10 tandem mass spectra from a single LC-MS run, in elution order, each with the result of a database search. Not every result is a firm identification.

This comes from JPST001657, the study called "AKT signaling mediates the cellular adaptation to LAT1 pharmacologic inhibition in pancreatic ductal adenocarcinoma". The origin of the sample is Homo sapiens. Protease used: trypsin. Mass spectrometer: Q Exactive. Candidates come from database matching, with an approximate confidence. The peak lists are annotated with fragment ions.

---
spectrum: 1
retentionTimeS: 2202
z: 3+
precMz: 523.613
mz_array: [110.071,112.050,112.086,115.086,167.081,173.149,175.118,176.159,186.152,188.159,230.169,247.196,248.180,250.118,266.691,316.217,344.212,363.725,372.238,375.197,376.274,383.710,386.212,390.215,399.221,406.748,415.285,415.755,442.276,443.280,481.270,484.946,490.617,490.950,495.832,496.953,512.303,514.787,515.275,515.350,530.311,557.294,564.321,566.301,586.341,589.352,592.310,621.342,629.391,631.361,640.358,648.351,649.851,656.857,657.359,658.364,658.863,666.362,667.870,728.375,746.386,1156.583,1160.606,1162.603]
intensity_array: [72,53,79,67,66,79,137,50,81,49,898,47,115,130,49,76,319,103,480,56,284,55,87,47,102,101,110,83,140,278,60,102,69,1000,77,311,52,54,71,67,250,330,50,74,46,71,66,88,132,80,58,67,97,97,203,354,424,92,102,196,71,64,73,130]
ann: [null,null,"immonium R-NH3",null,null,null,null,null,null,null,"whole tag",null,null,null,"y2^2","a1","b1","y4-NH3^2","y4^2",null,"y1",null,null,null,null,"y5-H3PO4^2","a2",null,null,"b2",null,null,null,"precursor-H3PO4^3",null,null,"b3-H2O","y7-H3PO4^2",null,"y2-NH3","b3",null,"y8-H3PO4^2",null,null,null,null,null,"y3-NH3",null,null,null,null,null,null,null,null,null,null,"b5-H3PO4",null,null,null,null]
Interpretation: [TMT6plex]-NVSES[Phospho]PNRK[TMT6plex] (near certain)
Molecular formula: C57[13C]8H112N17[15N]2O23P; Theoretical neutral mass: 1567.8125 Da; Bonds covered: 6 of 8; Species: Homo sapiens; Stretches of unproven order: E4-S5, P6-N7

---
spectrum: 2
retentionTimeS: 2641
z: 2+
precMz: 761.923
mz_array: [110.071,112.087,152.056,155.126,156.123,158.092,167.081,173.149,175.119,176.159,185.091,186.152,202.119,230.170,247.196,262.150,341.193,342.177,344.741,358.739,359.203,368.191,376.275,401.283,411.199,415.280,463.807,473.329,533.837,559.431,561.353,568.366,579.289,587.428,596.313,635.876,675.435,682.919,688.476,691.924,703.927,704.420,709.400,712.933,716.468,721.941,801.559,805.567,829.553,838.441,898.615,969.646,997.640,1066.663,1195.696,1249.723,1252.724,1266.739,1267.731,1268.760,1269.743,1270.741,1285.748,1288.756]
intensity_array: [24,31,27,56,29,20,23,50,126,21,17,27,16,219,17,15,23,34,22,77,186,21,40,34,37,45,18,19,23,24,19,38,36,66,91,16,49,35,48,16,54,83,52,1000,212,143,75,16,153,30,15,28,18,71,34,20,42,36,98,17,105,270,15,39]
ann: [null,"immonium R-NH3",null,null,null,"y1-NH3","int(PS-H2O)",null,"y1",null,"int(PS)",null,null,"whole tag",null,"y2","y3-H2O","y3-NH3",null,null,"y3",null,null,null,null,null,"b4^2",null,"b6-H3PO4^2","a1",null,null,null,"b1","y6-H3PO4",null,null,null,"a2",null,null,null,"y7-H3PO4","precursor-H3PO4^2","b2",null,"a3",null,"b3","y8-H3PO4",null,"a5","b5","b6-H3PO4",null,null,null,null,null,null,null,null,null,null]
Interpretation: [TMT6plex]-K[TMT6plex]EIPAS[Phospho]PSR (near certain)
Molecular formula: C58[13C]8H114N15[15N]2O21P; Theoretical neutral mass: 1521.8322 Da; Bonds covered: 8 of 8; Species: Homo sapiens; Stretches of unproven order: none

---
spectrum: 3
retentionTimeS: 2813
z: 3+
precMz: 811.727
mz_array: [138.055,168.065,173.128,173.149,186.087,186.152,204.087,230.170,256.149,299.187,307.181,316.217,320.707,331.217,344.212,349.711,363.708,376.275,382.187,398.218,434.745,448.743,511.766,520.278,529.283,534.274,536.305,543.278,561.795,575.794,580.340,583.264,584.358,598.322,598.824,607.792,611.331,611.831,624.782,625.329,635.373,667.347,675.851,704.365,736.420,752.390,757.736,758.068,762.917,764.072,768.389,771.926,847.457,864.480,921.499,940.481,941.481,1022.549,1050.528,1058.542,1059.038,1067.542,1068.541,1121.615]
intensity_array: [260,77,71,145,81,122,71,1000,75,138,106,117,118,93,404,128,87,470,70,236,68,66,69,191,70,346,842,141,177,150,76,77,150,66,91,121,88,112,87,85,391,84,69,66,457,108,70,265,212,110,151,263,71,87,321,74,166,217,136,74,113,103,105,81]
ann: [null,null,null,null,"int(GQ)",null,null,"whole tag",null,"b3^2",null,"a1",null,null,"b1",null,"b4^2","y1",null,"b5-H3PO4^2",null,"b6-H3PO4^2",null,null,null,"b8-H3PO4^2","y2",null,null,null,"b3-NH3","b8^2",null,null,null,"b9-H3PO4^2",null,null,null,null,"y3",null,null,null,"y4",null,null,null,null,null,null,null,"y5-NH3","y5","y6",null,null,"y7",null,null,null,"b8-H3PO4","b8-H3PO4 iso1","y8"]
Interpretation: [TMT6plex]-NPRES[Phospho]TGNM[Oxidation]VTGQTVC[Carbamidomethyl]K[TMT6plex] (very likely); [TMT6plex]-NPREST[Phospho]GNM[Oxidation]VTGQTVC[Carbamidomethyl]K[TMT6plex] (long shot)
Localization is not certain.
Molecular formula: C90[13C]8H168N27[15N]2O36PS2; Theoretical neutral mass: 2432.1595 Da; Bonds covered: 12 of 16; Species: Homo sapiens; Stretches of unproven order: P2-R3, S5-N8

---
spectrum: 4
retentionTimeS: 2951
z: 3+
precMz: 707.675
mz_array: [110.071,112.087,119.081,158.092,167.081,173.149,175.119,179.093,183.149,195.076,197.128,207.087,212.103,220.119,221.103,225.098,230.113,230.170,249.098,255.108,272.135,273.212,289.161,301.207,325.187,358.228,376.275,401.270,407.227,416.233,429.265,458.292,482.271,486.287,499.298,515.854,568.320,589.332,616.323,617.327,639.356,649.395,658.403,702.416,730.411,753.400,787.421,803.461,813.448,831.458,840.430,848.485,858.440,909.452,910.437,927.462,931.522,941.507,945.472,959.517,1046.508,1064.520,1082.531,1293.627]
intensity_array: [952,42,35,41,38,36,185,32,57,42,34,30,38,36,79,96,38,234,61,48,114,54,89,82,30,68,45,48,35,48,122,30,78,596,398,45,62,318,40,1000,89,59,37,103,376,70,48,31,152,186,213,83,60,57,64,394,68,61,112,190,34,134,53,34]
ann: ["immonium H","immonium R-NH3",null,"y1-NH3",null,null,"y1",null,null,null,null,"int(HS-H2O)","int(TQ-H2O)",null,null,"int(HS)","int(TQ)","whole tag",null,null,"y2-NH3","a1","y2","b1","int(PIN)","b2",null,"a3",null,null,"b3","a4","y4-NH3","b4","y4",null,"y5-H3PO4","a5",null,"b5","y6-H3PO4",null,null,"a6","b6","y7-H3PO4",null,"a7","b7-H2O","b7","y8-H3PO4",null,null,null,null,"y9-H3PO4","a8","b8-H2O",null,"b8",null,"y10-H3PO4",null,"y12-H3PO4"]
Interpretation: [TMT6plex]-AGAGMITQHSSNAS[Phospho]PINR (near certain)
Molecular formula: C81[13C]4H143N27[15N]O31PS; Theoretical neutral mass: 2120.0037 Da; Bonds covered: 11 of 17; Species: Homo sapiens; Stretches of unproven order: H9-S14, P15-I16

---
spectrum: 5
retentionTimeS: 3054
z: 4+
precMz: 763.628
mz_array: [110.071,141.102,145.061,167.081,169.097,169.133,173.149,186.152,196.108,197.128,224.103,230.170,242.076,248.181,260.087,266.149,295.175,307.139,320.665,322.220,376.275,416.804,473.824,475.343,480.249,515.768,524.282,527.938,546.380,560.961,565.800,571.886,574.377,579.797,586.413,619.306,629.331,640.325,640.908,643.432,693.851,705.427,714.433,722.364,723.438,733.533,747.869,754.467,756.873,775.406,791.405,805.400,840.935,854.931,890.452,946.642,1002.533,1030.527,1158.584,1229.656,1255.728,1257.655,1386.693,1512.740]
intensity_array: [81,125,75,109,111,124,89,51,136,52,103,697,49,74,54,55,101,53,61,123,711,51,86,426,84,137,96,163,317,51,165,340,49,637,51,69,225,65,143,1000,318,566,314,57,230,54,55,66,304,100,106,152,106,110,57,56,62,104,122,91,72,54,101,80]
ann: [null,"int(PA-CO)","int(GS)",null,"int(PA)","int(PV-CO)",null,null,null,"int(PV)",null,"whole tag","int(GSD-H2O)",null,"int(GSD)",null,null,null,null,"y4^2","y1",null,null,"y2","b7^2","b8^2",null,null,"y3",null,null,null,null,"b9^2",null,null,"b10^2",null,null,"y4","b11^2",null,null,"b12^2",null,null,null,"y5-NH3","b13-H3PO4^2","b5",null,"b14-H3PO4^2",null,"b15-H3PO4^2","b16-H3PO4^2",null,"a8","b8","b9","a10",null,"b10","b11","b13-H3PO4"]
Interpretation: [TMT6plex]-RAC[Carbamidomethyl]ASPSAQVEGS[Phospho]PVAGSDGSQPAVK[TMT6plex] (near certain)
Molecular formula: C118[13C]8H210N35[15N]2O46PS; Theoretical neutral mass: 3050.4898 Da; Bonds covered: 11 of 25; Species: Homo sapiens; Stretches of unproven order: R1-S5, P6-S7, S13-Q22

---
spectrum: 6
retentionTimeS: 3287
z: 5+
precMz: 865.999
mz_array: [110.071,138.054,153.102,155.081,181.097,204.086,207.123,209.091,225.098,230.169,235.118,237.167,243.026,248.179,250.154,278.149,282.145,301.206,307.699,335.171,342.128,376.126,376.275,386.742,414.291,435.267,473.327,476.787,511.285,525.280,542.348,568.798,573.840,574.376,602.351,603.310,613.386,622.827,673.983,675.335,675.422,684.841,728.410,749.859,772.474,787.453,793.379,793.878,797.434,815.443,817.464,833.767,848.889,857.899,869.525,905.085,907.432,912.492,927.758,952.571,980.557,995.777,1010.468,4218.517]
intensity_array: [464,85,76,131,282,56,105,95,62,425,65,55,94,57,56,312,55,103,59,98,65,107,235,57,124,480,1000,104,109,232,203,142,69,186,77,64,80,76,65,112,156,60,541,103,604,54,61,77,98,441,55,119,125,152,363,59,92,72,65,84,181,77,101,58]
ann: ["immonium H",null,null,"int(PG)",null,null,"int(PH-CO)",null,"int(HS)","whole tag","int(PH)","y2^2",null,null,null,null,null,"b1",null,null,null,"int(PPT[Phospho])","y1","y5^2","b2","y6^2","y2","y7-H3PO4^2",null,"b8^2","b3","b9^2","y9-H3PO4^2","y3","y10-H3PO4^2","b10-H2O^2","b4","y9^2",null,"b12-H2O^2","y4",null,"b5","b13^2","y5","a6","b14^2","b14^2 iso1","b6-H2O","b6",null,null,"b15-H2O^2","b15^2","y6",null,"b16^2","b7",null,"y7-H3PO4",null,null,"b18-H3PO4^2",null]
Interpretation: [TMT6plex]-ALQADSPHSSSGMSEVHS[Phospho]PGEHSGQSQGPPT[Phospho]PPTTPK[TMT6plex] (very likely)
Molecular formula: C170[13C]8H281N49[15N]2O68P2S; Theoretical neutral mass: 4324.9503 Da; Bonds covered: 20 of 36; Species: Homo sapiens; Stretches of unproven order: S10-M13, H17-G28, P29-T31

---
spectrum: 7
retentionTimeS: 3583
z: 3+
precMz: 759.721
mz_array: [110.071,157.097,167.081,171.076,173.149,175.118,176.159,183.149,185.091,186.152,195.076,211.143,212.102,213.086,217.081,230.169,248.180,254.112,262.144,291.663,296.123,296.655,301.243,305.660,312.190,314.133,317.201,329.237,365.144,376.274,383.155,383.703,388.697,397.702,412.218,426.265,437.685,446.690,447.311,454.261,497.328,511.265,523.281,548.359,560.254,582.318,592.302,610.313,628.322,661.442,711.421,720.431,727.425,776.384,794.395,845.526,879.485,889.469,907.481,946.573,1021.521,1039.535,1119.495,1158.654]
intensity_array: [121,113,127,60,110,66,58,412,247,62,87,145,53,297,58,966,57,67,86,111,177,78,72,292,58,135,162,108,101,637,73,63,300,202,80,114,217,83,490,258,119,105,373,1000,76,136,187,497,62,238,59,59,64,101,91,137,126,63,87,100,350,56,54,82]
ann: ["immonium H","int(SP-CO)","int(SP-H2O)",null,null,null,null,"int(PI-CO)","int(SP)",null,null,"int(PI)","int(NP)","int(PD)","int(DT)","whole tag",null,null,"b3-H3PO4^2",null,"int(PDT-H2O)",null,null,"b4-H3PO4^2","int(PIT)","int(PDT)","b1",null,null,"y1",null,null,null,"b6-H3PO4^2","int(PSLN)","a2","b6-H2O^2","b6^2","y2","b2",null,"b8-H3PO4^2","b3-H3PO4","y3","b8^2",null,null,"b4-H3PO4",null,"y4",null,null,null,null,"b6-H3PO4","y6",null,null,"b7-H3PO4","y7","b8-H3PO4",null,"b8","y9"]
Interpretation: [TMT6plex]-SHS[Phospho]SPSLNPDTSPITAK[TMT6plex] (likely); [TMT6plex]-SHSS[Phospho]PSLNPDTSPITAK[TMT6plex] (long shot); [TMT6plex]-SHSSPS[Phospho]LNPDTSPITAK[TMT6plex] (long shot)
Localization is not certain.
Species: Homo sapiens

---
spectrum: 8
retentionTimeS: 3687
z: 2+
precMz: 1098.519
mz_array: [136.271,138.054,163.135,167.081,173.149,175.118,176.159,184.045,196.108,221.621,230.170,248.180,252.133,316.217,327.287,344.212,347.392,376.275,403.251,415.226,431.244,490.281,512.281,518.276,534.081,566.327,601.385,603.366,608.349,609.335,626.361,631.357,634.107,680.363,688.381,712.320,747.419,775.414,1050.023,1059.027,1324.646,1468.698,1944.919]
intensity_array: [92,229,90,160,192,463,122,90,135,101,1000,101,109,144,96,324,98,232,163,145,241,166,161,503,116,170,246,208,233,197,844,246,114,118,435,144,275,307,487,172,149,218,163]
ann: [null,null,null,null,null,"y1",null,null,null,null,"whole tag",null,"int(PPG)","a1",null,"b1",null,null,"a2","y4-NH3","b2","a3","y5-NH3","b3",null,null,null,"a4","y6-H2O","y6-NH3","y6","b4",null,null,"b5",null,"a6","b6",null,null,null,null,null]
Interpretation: [TMT6plex]-NSSLGSPSNLC[Carbamidomethyl]GS[Phospho]PPGSIR (likely); [TMT6plex]-NSSLGSPS[Phospho]NLC[Carbamidomethyl]GSPPGSIR (long shot)
Localization is not certain.
Species: Homo sapiens

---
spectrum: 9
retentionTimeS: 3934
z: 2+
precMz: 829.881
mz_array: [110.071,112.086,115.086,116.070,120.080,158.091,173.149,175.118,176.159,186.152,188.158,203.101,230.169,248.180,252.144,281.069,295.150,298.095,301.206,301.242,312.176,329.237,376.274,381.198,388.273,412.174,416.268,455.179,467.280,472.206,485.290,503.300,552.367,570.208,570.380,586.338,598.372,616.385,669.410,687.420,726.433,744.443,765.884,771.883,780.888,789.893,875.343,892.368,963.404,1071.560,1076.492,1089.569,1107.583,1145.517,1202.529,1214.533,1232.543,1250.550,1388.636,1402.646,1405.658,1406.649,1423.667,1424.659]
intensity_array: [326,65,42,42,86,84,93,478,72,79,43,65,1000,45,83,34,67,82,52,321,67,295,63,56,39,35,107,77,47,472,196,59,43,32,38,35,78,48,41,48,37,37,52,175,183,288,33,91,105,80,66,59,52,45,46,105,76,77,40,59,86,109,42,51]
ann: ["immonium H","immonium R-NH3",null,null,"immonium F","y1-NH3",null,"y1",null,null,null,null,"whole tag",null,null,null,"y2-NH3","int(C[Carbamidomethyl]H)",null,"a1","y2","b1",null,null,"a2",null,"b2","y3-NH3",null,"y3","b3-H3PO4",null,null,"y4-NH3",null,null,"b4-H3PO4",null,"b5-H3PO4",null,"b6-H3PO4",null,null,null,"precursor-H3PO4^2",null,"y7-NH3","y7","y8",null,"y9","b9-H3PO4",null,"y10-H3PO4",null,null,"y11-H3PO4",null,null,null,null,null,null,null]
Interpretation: [TMT6plex]-VSS[Phospho]LAGFTDC[Carbamidomethyl]HR (near certain)
Molecular formula: C64[13C]4H109N19[15N]O24PS; Theoretical neutral mass: 1657.7486 Da; Bonds covered: 8 of 11; Species: Homo sapiens; Stretches of unproven order: G6-D9

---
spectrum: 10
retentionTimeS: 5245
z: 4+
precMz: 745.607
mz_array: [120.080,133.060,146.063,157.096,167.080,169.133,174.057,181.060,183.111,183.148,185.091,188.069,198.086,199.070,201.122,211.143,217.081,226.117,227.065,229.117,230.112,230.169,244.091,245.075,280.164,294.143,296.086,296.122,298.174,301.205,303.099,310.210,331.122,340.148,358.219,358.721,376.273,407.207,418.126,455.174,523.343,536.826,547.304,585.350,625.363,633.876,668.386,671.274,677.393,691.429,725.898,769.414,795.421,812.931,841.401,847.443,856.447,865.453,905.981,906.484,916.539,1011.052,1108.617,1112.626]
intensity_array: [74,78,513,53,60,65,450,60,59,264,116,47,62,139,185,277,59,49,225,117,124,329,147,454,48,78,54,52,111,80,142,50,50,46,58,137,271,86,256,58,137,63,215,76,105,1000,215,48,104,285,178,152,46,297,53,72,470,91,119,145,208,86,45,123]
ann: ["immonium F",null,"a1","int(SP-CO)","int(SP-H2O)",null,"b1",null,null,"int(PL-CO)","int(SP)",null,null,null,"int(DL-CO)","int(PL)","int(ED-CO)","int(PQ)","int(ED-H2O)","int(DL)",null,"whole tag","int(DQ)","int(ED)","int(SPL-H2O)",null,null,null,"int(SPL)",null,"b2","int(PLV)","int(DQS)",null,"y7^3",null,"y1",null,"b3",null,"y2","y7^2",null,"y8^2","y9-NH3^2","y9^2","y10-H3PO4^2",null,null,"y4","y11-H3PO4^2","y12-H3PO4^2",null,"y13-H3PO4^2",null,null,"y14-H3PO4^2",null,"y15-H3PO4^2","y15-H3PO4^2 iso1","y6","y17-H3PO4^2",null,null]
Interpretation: [Acetyl]-MEDLDQSPLVSSSDS[Phospho]PPRPQPAFK[TMT6plex] (very likely)
Molecular formula: C123[13C]4H201N31[15N]O46PS; Theoretical neutral mass: 2978.3936 Da; Bonds covered: 10 of 23; Species: Homo sapiens; Stretches of unproven order: L4-S15, P19-Q20, P21-A22